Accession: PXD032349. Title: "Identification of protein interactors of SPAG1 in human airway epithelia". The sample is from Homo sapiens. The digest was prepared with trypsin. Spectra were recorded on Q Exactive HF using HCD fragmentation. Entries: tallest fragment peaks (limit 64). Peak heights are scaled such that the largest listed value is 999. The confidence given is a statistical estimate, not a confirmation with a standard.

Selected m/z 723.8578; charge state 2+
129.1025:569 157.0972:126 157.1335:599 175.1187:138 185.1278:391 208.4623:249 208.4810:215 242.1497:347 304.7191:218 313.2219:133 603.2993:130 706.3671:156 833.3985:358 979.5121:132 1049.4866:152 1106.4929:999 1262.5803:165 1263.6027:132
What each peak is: 175.1187 = y1 +R | 833.3985 = y7 | 1106.4929 = y10 +GSE | 1262.5803 = y12 +GV | 185.1278 = b2 +AI | 242.1497 = b3 +G | 157.1335 = a2 | 129.1025 = internal GV-CO | 157.0972 = internal GV
Peptide call: AIGVGSETEDAELR (confident)
Formula: C59H99N17O25
Precursor error: +0.9 ppm
Matched intensity: 71%
Bonds covered: 5 of 13
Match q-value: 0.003
Protein: Collagen alpha-1(XXI) chain (COL21A1, Q96P44)
Taxon: Homo sapiens
Observed mass: 1445.701 Da
Termini: one end was not made by the enzyme